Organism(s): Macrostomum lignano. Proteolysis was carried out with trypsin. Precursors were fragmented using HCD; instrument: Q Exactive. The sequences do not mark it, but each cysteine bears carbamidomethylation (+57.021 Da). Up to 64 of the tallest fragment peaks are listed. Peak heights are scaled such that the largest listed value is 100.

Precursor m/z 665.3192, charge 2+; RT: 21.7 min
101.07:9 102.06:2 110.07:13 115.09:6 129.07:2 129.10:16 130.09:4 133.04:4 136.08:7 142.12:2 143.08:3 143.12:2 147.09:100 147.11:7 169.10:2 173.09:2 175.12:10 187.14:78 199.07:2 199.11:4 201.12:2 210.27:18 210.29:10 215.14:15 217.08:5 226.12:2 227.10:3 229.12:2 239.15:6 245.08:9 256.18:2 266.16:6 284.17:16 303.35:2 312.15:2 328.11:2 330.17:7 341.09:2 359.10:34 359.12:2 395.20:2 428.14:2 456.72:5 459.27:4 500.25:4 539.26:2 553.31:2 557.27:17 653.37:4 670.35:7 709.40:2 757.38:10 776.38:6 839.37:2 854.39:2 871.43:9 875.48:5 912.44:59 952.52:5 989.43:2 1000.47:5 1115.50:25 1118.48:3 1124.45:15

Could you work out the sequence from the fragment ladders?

Converting the precursor at m/z 665.3192 (2+) to neutral mass gives 1328.624 Da.

y series, reading in from the C-terminus, initial value water plus a proton (19.018):
y1 147.11: +128.09 = K
y2 284.17: +137.06 = H
y4 500.25: +216.08 = tentatively D + T, or E + S, order unknown
y5 557.27: +57.02 = G
y6 670.35: +113.08 = L/I
y7 757.38: +87.03 = S
y8 871.43: +114.05 = N
y9 1000.47: +129.04 = E
y10 1115.50: +115.03 = D
Delta mass, final y ion to intact peptide (MH+): 214.13 = tentatively L/I + T, order unknown

The b ions, taken from the N-terminus, build up from a proton (1.007):
b2 215.14: +214.13 = tentatively L/I + T, order unknown
b3 330.17: +115.03 = D

These singly charged ions give only part of the sequence: <gap 214.13>DENSLG<gap 216.08>HK. L is written for L/I.

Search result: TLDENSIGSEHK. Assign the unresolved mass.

214.13 Da is TL, whose residues add up to 214.132.
216.08 Da is SE, whose residues add up to 216.075.
Its calculated mass is 1328.621 Da, and the precursor gives 1328.624.

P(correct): 99%
Assignments: 102.06 -> immonium E | 110.07 -> immonium H | 129.10 -> y1-18 | 130.09 -> y1-17 | 147.11 -> y1 | 187.14 -> a2 | 215.14 -> b2 | 266.16 -> y2-18 | 284.17 -> y2 | 312.15 -> b3-18 | 330.17 -> b3 | 359.12 -> DEN internal | 395.20 -> y3-18 | 500.25 -> y4 | 539.26 -> y5-18 | 557.27 -> y5 | 670.35 -> y6 | 757.38 -> y7 | 854.39 -> y8-17 | 871.43 -> y8 | 1000.47 -> y9 | 1115.50 -> y10